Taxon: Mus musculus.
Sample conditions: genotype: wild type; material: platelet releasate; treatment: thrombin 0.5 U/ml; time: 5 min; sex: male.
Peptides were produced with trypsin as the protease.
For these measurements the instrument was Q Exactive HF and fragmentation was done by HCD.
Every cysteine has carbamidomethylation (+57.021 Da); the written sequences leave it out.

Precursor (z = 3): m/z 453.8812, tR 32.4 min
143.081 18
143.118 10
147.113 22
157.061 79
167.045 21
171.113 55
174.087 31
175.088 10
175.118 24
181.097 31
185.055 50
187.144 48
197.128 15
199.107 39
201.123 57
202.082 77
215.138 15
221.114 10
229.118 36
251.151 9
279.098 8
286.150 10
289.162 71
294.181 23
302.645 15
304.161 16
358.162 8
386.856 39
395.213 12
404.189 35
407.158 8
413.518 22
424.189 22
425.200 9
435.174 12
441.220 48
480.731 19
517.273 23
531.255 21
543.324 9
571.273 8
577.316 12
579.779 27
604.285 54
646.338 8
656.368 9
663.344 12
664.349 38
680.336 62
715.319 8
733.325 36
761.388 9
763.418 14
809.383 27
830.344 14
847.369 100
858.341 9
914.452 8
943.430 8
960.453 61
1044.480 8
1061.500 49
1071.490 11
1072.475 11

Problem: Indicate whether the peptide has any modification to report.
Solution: Yes, the peptide has formylation on T10.

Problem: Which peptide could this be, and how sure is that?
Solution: SNPTLNEYHT[+27.9949]R (confidence 90%)

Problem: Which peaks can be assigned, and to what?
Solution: 171.113 (internal-PT-CO) | 174.087 (a2) | 175.118 (y1) | 181.097 (internal-PT-H2O) | 185.055 (b2-NH3) | 187.144 (internal-TL-CO) | 197.128 (internal-TL-H2O) | 199.107 (internal-PT) | 202.082 (b2) | 215.138 (internal-TL) | 221.114 (y3++) | 286.150 (y2-H2O) | 302.645 (y4++) | 304.161 (y2) | 358.162 (y5-H2O++) | 386.856 (y9+++) | 407.158 (internal-NEY) | 424.189 (y6++) | 441.220 (y3) | 480.731 (y7++) | 531.255 (y8++) | 571.273 (y9-NH3++) | 579.779 (y9++) | 604.285 (y4) | 715.319 (y5-H2O) | 733.325 (y5) | 830.344 (y6-NH3) | 847.369 (y6) | 943.430 (y7-NH3) | 960.453 (y7) | 1044.480 (y8-NH3) | 1061.500 (y8)